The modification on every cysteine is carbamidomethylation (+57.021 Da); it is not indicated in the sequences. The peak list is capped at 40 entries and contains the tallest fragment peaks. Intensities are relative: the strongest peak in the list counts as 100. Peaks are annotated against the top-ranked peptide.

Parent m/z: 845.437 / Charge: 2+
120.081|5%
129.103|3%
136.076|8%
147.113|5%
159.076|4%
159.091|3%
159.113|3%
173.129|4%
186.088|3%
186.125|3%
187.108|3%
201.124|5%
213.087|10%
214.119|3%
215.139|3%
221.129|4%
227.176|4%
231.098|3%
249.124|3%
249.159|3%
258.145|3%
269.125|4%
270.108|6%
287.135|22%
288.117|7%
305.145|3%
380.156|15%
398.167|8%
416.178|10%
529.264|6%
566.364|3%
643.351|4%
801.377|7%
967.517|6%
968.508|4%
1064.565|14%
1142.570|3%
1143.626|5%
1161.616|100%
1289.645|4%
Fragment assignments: 1161.616 [y11]; 287.135 [internal TGQ]; 1064.565 [y10]; 416.178 [b4]; 213.087 [b2-H2O]; 136.076 [imm(Y)]; 398.167 [b4-H2O]; 288.117 [b3]; 529.264 [b5]; 270.108 [b3-H2O]; 967.517 [y9]; 147.113 [y1]; 159.076 [internal TG]; 269.125 [internal TGQ-H2O]; 231.098 [b2]; 186.088 [internal GQ]; 129.103 [y1-H2O]; 215.139 [internal TL]
Plausible peptides:
1) [+42.0106]-STGQIPPGGTYLDTLK (0.90)
Explained intensity: 71%
Backbone bonds with an ion: 7 of 15
Protein match: Glycolipid transfer protein domain-containing protein (SMACR_01205, A0A8S8ZVZ2)
Location: 2-17
Species: Sordaria macrospora
Neutral mass: 1688.859 Da

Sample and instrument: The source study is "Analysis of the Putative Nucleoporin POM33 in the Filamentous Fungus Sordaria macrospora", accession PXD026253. The sample comes from Sordaria macrospora. Mycelium grown 3 d in liquid BMM; anti-TagRFP-T immunoprecipitation on Protein G Dynabeads; SDS-PAGE, lanes cut into 4 pieces, tryptic in-gel digestion, C18 StageTips; nanoLC C18 94 min gradient, Q Exactive HF, top10 HCD DDA; MaxQuant LFQ. Conditions of this sample: material: mycelium; medium: biomalt maize medium (BMM), liquid; time: 3 days growth; extract: anti-TagRFP-T pulldown, in-gel tryptic digest. Protease used: trypsin. These spectra were measured on Q Exactive HF. Fragment m/z values are singly charged equivalents where a charge could be assigned, and as recorded otherwise.